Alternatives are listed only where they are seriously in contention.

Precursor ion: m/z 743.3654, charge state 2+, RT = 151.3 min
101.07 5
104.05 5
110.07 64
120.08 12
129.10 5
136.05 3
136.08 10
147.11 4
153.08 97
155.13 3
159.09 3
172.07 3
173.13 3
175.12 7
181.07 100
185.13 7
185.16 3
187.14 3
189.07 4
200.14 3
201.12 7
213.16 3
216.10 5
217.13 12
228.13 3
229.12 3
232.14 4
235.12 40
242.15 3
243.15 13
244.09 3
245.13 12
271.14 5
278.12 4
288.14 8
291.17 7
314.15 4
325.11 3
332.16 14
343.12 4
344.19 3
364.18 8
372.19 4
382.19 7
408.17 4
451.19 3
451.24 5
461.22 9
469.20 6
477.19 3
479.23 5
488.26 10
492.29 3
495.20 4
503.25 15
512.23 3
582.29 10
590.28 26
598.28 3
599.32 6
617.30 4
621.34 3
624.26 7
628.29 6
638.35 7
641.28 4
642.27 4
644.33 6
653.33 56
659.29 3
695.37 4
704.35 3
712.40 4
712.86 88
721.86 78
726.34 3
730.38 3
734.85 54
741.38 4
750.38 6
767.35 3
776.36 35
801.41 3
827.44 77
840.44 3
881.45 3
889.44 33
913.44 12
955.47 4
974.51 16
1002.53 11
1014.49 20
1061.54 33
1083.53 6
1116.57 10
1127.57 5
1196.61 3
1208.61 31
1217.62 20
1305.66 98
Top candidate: [+43.0058]-HPFSFPLENQAR
Conf.: 99%
Other contenders: none
Mods: carbamylation on the N-terminus | Monoisotopic mass: 1484.7161 Da | Matched intensity: 53% | Backbone bonds with an ion: 9 of 11 | Species: Homo sapiens | Order taken from the database: N9-A11
Annotation:
ion	m/z
y1	175.12
y4	488.26
y5	617.30
y6	730.38
y7	827.44
y8	974.51
y9	1061.54
y10	1208.61
y11	1305.66
y11(2+)	653.33
b1	181.07
b2	278.12
b4	512.23
b5	659.29
y11-H2O(2+)	644.33
b5-H2O	641.28
a1	153.08
p-NH3(2+)	734.85
internal-EN-CO	216.10
internal-PF-CO	217.13
internal-EN	244.09
internal-PF	245.13
internal-PFS-H2O	314.15
internal-PFS	332.16
internal-PFSF	479.23
internal-PLENQ	582.29
immonium Q	101.07
immonium H	110.07
immonium F	120.08

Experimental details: The sample under study is from Homo sapiens. Digestion of the proteins employed trypsin. Precursor fragmentation: HCD.